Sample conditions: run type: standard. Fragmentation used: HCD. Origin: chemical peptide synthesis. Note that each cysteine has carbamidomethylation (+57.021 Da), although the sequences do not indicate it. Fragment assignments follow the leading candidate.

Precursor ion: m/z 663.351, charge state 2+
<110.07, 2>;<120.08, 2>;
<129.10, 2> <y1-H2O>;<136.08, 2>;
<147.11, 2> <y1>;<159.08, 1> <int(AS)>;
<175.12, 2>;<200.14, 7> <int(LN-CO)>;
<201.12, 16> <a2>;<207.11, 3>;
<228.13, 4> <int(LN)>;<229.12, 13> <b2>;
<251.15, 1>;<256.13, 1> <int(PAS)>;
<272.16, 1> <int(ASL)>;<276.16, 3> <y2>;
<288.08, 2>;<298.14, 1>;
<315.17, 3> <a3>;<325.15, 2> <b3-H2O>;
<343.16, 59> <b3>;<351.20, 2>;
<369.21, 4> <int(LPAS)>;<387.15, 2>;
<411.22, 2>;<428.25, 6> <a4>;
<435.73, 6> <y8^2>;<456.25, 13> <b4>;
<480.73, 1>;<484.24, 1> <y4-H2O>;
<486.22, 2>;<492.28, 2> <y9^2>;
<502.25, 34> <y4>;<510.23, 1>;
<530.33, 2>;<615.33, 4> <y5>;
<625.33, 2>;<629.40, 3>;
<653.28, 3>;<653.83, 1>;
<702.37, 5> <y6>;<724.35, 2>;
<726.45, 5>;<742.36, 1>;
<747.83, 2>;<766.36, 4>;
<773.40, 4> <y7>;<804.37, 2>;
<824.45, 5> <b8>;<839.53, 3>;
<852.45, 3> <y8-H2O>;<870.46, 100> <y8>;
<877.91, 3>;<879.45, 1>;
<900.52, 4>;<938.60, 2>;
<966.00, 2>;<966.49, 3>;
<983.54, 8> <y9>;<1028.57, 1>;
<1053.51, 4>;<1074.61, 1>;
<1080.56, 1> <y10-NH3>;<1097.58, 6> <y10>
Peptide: DLNLPASLPEEK
Assignment confidence: secure
Theoretical neutral mass: 1324.6874 Da
Intensity explained: 80%
Bond coverage: 9 of 11
Observed mass: 1324.687 Da